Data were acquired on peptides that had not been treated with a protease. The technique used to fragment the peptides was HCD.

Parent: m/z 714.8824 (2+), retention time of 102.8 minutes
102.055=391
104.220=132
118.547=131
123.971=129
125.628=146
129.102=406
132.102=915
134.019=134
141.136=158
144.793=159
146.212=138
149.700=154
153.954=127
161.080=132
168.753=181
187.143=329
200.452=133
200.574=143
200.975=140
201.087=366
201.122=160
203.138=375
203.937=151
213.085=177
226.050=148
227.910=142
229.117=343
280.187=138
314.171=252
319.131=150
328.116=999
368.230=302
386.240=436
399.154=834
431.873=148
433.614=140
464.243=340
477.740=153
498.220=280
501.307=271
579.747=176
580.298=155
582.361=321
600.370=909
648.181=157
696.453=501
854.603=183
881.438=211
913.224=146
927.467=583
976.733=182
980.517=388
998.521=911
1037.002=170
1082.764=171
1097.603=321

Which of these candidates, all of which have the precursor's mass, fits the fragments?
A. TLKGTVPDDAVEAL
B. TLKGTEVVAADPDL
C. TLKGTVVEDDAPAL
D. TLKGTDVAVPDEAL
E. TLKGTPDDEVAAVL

TLKGTVPDDAVEAL, labeled A. Matched b and y ions by option: 8 for A, 2 for B, 4 for C, 4 for D and 2 for E.

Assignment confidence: 0.99
Fragment matches:
mz,ion
102.06,imm(E)
132.10,y1+
187.14,a2+
203.14,y2+
314.17,y3-H2O+
328.12,int. PDD
386.24,int. KGTV
399.15,int. PDDA
464.24,b9++
498.22,int. PDDAV
501.31,b5+
582.36,b6-H2O+
600.37,b6+
927.47,b9+
980.52,b10-H2O+
998.52,b10+
1097.60,b11+